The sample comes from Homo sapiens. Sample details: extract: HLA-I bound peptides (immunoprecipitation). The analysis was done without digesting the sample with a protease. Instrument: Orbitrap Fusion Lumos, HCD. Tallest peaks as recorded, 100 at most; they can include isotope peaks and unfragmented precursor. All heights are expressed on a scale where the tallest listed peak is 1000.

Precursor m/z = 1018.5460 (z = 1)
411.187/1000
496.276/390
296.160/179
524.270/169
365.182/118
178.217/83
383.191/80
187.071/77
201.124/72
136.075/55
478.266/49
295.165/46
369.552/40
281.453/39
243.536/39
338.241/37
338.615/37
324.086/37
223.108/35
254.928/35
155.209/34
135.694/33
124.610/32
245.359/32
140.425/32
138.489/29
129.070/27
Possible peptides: {"[-17.0265]-QLADIISYL": "95%"}
Formula: C48H75N9O15
Monoisotopic mass: 1017.5383 Da
Precursor error: +0.5 ppm
Matched intensity: 73%
Backbone bonds with an ion: 4 of 8
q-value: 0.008
Protein match: Zinc finger and BTB domain-containing protein 37 (ZBTB37, Q5TC79)
Location: 95-103
Precursor neutral mass: 1017.539 Da
Order not fixed by the main ion series: Q1-A3, I6-S7, Y8-L9
Fragment annotation: {"136.075": "immonium Y", "187.071": "AD internal", "201.124": "IS internal", "295.165": "y2", "296.160": "b3", "383.191": "a4", "411.187": "b4", "496.276": "a5", "524.270": "b5"}